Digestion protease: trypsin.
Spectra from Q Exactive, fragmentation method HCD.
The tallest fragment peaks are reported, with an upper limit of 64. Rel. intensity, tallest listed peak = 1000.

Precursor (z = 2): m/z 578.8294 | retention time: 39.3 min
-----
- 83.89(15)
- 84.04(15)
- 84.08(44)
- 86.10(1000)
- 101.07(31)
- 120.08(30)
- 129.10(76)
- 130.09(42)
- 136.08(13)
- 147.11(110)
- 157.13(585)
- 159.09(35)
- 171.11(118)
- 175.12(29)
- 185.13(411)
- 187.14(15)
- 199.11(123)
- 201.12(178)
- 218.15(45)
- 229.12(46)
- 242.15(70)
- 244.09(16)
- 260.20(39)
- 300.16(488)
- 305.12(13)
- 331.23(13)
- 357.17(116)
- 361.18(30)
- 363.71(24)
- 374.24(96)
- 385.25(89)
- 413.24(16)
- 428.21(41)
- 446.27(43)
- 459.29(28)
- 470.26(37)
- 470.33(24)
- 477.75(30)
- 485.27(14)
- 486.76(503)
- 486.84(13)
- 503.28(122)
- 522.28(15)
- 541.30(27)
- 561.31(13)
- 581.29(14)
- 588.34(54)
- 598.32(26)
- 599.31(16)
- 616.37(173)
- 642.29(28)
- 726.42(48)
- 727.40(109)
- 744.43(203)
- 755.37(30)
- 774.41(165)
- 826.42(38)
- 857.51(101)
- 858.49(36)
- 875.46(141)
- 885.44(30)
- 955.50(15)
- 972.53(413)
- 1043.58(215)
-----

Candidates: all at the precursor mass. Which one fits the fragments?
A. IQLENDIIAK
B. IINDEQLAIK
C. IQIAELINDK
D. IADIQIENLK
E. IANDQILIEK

The answer is D. b and y ion matches: 7 for A, 5 for B, 3 for C, 13 for D and 5 for E.

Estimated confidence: probable
Peak identities: 147.11 (y1); 260.20 (y2); 374.24 (y3); 503.28 (y4); 616.37 (y5); 744.43 (y6); 857.51 (y7); 972.53 (y8); 1043.58 (y9); 185.13 (b2); 300.16 (b3); 413.24 (b4); 541.30 (b5); 129.10 (y1-H2O); 130.09 (y1-NH3); 485.27 (y4-H2O); 726.42 (y6-H2O); 727.40 (y6-NH3); 363.71 (y6-H2O^2); 955.50 (y8-NH3); 157.13 (a2); 385.25 (a4); 201.12 (int(DI-CO)); 229.12 (int(DI)); 242.15 (int(IQ)); 244.09 (int(EN)); 357.17 (int(DIQ)); 428.21 (int(ADIQ)); 470.26 (int(DIQI)); 84.04 (immonium E-H2O); 84.08 (immonium K-NH3); 86.10 (immonium L/I); 101.07 (immonium Q)
Probable co-eluting peptide: LAPTWEQLAK (2+, m/z 578.82): 218.15 (y2); 331.23 (y3); 459.29 (y4); 588.34 (y5); 774.41 (y6); 875.46 (y7)